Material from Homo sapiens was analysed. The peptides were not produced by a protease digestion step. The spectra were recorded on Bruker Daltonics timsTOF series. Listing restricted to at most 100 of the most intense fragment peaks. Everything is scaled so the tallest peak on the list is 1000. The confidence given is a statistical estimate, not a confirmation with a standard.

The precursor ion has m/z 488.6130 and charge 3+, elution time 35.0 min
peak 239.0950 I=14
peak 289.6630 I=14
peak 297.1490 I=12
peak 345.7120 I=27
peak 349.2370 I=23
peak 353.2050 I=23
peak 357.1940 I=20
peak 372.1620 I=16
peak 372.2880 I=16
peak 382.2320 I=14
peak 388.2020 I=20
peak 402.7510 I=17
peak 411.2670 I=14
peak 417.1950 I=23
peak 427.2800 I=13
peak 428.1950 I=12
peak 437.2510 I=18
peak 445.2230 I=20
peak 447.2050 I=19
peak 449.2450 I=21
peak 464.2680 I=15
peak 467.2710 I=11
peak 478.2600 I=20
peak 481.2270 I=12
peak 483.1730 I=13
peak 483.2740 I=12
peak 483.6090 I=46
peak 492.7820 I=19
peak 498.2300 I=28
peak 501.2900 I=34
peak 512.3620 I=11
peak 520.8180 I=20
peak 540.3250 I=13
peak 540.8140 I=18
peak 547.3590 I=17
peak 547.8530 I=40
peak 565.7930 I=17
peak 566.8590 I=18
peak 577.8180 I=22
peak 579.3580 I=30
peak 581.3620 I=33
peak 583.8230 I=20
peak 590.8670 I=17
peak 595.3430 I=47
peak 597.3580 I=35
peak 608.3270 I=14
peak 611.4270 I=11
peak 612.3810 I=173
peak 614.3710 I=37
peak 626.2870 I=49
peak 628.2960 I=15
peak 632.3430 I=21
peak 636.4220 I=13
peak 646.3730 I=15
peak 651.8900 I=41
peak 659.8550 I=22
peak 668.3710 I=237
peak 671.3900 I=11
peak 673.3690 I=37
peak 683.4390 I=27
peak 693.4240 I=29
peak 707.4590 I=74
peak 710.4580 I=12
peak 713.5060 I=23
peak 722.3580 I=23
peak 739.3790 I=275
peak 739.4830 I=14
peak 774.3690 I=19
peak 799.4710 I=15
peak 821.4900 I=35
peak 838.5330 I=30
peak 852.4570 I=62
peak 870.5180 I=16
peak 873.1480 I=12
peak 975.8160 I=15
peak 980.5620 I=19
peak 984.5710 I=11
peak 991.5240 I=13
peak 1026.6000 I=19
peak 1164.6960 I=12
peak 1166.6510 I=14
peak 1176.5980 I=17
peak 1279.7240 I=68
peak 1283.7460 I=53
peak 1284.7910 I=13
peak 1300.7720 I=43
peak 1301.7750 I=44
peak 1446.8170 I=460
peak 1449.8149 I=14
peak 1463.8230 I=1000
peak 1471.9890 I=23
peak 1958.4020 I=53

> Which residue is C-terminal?
It is tyrosine (Y).

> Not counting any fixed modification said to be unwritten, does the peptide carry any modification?
No modifications to list.

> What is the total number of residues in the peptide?
It has 13 residues.

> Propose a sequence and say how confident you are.
KGIGQKLLQKMGY [0.99]

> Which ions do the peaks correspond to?
y2+: 239.0950
internal QKM: 388.2020
b8-NH3++: 411.2670
internal QKMG: 445.2230
b5-NH3+: 467.2710
y4-NH3+: 481.2270
y4+: 498.2300
b10++: 547.8530
b6-NH3+: 595.3430
b6+: 612.3810
y5+: 626.2870
y12-NH3++: 659.8550
y12++: 668.3710
b7-H2O+: 707.4590
y6-NH3+: 722.3580
y6+: 739.3790
b8-NH3+: 821.4900
b8+: 838.5330
y7+: 852.4570
y8+: 980.5620
p+: 1463.8230

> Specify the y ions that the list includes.
y2, y4, y5, y6, y7, y8 and y12.